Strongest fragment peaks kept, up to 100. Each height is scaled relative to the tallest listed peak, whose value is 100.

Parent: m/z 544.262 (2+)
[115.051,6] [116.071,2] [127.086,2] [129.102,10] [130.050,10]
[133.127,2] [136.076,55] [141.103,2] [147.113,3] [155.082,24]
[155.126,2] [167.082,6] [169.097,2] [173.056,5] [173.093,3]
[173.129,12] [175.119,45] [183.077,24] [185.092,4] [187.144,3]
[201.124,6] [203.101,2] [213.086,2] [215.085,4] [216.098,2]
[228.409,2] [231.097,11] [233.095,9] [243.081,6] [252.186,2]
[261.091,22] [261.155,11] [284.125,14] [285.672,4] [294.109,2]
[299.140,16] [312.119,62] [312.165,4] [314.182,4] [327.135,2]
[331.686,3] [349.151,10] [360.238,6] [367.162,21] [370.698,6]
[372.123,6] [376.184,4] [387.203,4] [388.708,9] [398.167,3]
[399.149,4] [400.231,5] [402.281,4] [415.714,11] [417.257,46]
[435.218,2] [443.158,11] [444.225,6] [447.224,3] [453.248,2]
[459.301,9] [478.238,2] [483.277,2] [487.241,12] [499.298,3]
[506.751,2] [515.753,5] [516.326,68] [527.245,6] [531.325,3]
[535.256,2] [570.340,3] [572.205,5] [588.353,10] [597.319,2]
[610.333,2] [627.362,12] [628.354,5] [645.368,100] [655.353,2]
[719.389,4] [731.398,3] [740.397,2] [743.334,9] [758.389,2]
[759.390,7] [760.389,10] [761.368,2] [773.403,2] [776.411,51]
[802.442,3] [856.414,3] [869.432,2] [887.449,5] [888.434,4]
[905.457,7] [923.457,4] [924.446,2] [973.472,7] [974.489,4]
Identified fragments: 175.119 y1, 417.257 y2, 516.326 y3, 645.368 y4, 776.411 y5, 388.708 y5++, 905.457 y6, 183.077 b2, 312.119 b3, 443.158 b4, 572.205 b5, 400.231 y2-NH3, 499.298 y3-NH3, 627.362 y4-H2O, 314.182 y4-H2O++, 759.390 y5-NH3, 887.449 y6-H2O, 888.434 y6-NH3, 444.225 y6-H2O++, 294.109 b3-H2O, 155.082 a2, 284.125 a3, 535.256 parent-H2O++, 233.095 internal EM-CO, 243.081 internal EM-H2O, 261.091 internal EM
Best match: (-17.03)-QAEMEVK(+114.04)R, 99%
Mods: cyclisation to pyroglutamate on the N-terminus and a diglycine remnant of ubiquitin on K7; Theoretical neutral mass: 1086.5128 Da; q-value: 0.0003; Protein match: UBX domain-containing protein 4 (UBXN4, Q92575); Protein's organism: Homo sapiens; Measured neutral mass: 1086.509 Da

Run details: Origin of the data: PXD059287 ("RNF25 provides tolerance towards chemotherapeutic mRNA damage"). Origin (species): Homo sapiens. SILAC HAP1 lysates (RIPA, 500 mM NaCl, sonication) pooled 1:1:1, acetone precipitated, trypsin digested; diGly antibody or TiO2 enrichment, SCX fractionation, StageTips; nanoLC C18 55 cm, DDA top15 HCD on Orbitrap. Sample conditions: strain: HAP1; material: cells; dose: 5 µM; time: 4 hours; extract: diGly (ubiquitin remnant) peptide enrichment. Protease used: trypsin. Acquired on Q Exactive Plus with HCD.